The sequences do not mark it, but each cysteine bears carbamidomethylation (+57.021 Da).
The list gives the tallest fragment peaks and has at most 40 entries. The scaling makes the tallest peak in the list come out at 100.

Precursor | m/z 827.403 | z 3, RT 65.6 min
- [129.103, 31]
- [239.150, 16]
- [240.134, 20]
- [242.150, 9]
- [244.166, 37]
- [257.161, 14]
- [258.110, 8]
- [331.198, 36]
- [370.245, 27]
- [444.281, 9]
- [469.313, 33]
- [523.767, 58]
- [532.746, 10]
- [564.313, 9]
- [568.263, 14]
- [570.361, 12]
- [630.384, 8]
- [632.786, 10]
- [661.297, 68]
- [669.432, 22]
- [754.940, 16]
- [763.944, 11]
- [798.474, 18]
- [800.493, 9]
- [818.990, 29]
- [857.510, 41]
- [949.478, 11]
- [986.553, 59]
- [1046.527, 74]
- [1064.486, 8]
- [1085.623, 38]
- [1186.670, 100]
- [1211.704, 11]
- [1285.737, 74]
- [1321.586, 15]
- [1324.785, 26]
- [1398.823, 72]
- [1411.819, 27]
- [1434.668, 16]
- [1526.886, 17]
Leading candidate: SVEMHHEALTEGLPGDNVGFNVK
Probability correct: 40%
Alternatives: none
Measured neutral mass: 2479.187 Da
What each peak is: 129.103 y1-H2O; 523.767 y10 2+; 564.313 y5; 568.263 b10 2+; 632.786 b11 2+; 661.297 b12 2+; 949.478 y9; 1046.527 y10; 1321.586 b12; 1434.668 b13

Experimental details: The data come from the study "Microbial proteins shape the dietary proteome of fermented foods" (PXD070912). Sample details: material: tempeh; extract: SDS lysate, S-Trap tryptic peptides. Enzymatic digestion was performed using trypsin. MS instrument: Orbitrap Exploris 480 | fragmentation: HCD.